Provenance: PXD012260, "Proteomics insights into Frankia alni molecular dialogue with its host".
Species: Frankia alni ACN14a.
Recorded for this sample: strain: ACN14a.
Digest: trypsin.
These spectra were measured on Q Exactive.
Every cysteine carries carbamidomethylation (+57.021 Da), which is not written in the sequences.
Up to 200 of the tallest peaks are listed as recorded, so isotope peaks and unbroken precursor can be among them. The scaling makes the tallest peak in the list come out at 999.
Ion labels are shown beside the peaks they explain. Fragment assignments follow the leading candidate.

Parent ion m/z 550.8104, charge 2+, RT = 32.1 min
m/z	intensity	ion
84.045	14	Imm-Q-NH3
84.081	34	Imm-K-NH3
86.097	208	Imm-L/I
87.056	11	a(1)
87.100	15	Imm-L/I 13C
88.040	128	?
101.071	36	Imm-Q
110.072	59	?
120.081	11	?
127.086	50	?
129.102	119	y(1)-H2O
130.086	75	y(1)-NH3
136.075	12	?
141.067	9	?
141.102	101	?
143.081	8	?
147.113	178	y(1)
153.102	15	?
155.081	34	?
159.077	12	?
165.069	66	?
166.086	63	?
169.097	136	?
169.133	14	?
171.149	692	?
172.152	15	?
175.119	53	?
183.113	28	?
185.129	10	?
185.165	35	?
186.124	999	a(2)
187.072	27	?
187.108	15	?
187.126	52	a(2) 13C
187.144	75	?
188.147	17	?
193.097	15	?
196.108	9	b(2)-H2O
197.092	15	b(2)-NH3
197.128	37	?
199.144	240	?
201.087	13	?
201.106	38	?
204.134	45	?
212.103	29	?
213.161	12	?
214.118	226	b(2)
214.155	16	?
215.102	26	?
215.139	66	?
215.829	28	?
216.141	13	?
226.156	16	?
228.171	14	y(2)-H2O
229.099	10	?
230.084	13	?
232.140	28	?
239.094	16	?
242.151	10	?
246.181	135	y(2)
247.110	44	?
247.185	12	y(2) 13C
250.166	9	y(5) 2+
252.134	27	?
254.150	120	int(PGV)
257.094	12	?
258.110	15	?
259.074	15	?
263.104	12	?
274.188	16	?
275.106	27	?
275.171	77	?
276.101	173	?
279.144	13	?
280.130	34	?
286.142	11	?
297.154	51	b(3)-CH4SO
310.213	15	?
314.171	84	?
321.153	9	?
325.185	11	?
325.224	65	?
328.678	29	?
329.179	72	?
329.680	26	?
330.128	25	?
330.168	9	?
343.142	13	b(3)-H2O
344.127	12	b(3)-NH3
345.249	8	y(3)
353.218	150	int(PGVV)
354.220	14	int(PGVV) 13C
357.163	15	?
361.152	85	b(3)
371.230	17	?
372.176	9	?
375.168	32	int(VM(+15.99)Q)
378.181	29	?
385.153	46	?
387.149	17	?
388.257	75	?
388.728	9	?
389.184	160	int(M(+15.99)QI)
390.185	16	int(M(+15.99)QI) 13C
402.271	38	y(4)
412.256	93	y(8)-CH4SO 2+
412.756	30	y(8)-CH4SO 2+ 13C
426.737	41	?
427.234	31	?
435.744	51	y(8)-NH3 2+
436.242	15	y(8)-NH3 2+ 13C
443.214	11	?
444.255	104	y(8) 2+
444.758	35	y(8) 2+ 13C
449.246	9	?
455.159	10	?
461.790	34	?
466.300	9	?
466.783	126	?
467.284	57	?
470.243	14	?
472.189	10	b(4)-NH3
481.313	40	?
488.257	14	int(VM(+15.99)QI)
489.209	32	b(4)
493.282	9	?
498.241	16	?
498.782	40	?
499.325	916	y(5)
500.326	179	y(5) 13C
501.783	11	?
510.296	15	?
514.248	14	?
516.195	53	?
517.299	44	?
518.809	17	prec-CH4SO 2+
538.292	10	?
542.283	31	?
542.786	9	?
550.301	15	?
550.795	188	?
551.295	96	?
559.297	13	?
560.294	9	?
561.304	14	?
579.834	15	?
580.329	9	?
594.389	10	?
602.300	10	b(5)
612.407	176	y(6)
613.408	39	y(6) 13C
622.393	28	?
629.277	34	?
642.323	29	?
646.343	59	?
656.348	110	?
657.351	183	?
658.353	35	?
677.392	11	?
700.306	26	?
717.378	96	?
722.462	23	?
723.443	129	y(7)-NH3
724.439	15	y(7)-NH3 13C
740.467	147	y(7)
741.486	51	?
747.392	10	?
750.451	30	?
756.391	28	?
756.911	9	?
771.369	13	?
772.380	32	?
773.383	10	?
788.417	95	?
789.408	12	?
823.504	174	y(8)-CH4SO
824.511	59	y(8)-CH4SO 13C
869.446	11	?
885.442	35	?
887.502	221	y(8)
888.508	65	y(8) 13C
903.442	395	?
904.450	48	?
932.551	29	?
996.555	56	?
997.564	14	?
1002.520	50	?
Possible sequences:
- NVM(+15.99)QIPGVVK [very high]
Theoretical neutral mass: 1099.6060 Da
Mass error: +0.3 ppm
Share of listed intensity explained: 48%
Backbone bonds with an ion: 8 of 9
Source protein: Large ribosomal subunit protein uL5 (rplE, Q0RRQ9)
Location: 38-47
Residues whose order the peaks leave open: N1-V2
Further peaks fit a co-eluting peptide: VVDAAEELAGK [z=2] - b(2) 199.144, y(2) 204.134, y(3) 275.171, b(3) 314.171, y(4) 388.257, y(5) 517.299, y(6) 646.343, y(7) 717.378, y(8) 788.417, y(9) 903.442